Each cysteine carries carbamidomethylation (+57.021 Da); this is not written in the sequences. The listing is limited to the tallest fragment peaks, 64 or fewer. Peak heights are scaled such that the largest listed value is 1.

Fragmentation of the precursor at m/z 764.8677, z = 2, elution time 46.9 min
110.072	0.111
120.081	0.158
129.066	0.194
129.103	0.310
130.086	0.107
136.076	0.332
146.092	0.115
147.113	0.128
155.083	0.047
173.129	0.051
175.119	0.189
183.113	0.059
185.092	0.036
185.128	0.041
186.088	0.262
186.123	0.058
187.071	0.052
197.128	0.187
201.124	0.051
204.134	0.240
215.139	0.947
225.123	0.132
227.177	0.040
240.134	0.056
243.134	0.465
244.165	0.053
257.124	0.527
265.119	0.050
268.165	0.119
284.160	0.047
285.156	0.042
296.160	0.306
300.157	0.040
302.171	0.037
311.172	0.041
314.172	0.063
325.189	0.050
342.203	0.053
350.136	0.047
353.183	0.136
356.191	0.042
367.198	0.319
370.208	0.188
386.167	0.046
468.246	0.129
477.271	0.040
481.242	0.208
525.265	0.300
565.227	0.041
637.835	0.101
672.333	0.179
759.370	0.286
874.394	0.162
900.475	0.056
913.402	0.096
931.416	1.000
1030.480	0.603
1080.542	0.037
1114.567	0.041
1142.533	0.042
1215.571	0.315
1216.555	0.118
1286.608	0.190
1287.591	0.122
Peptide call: ELAGQVGDSFGTYGK (99%)
PTMs: none; Intensity explained: 80%; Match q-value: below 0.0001; Organism: Myxococcus xanthus; Neutral mass: 1527.721 Da
Assigned peaks: y1 (147.113), y2 (204.134), y3 (367.198), y4 (468.246), y5 (525.265), y6 (672.333), y7 (759.370), y8 (874.394), y9 (931.416), y10 (1030.480), y12 (1215.571), y13 (1286.608), b2 (243.134), b3 (314.172), y1-H2O (129.103), y1-NH3 (130.086), y2-H2O (186.123), y9-H2O (913.402), b2-H2O (225.123), b3-H2O (296.160), b4-H2O (353.183), b5-H2O (481.242), a2 (215.139), internal-AG (129.066), internal-LA (185.128), internal-GQ (186.088), internal-AGQ (257.124), internal-TY (265.119), internal-GQV (285.156), internal-DSF (350.136), internal-AGQV (356.191), internal-LAGQ (370.208), Imm-F (120.081), Imm-Y (136.076)

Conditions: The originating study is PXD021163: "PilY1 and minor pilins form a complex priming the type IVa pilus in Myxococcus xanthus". The sample is from Myxococcus xanthus DK 1622. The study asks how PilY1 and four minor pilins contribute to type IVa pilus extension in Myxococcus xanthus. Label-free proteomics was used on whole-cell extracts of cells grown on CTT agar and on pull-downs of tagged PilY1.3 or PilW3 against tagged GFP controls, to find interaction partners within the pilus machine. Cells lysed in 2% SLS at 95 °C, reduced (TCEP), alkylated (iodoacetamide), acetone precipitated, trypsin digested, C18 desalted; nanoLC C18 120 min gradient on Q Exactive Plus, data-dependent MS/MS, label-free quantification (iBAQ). Protein cleavage by trypsin.